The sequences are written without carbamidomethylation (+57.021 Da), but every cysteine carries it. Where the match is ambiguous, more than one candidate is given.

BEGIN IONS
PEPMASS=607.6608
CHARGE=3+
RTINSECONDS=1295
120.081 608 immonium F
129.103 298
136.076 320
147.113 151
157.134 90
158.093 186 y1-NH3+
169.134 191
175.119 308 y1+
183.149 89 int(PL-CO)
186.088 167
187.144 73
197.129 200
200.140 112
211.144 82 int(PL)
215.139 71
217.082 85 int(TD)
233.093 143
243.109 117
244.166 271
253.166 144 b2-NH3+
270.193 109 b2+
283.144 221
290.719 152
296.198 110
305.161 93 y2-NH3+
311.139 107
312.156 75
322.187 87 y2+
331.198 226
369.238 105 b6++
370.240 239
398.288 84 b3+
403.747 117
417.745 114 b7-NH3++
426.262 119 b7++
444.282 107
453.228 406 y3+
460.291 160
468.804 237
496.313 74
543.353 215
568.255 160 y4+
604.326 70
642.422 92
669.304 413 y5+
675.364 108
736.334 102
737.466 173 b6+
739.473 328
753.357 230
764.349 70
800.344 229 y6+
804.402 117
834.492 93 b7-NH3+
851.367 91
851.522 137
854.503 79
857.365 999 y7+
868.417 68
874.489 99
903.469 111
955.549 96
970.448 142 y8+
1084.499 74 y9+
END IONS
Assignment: LRKPLENLGMTDMFR
How sure: 90%
Close rivals: none found
Modified residues: none
Share of listed intensity explained: 45%
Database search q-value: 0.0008
Neutral mass: 1819.961 Da

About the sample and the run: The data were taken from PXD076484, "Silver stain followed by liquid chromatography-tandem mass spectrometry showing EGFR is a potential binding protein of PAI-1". Organism of origin: Homo sapiens. Recorded for this sample: strain: Panc-1; material: pancreatic ductal adenocarcinoma cells; treatment: pull-down with bait Flag-PAI-1; extract: anti-Flag immunoprecipitate. Protease used: trypsin. Mass spectrometer Q Exactive Plus, fragmentation HCD.